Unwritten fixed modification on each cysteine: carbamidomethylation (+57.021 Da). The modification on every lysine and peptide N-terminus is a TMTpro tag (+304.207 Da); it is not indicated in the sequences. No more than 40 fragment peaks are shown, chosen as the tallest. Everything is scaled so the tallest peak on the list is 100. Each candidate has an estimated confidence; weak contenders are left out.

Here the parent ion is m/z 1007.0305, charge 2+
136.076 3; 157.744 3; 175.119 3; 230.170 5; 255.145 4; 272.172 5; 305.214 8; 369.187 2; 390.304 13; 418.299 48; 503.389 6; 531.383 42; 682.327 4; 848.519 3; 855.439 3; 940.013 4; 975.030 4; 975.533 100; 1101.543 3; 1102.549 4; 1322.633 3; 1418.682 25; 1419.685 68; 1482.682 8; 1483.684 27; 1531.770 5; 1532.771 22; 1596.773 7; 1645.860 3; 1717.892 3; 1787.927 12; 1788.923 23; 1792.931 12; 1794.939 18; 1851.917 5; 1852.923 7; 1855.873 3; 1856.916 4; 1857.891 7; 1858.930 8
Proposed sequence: LLPGYYM[+15.9949]NLNQNPR
Confidence: 0.90
Runners-up: none in contention
Elemental formula: C84[13C]7H142N22[15N]2O25S; Calculated monoisotopic mass: 2012.0474 Da; Precursor error: -0.5 ppm; Matched intensity: 35%; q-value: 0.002; Residues whose order the peaks leave open: P3-Y5, Y6-M7, N8-N12
Fragment annotation: imm Y (136.076), y1 (175.119), y2-NH3 (255.145), y2 (272.172), tag ion (305.214), y3-NH3 (369.187), a1 (390.304), b1 (418.299), a2 (503.389), b2 (531.383), b5 (848.519), y7 (855.439), prec-CH4SO(2+) (975.030), y9-CH4SO (1101.543), y9-CH4SO M+1 (1102.549), y12-CH4SO (1418.682), y12 (1482.682), y13-CH4SO (1531.770)

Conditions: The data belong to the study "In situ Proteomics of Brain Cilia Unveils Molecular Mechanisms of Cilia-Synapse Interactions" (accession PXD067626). Species sampled: Mus musculus. Conditions of this sample: extract: streptavidin-enriched biotinylated proteins; fraction: fraction 11. Digestion enzyme: trypsin. Fragmentation = HCD.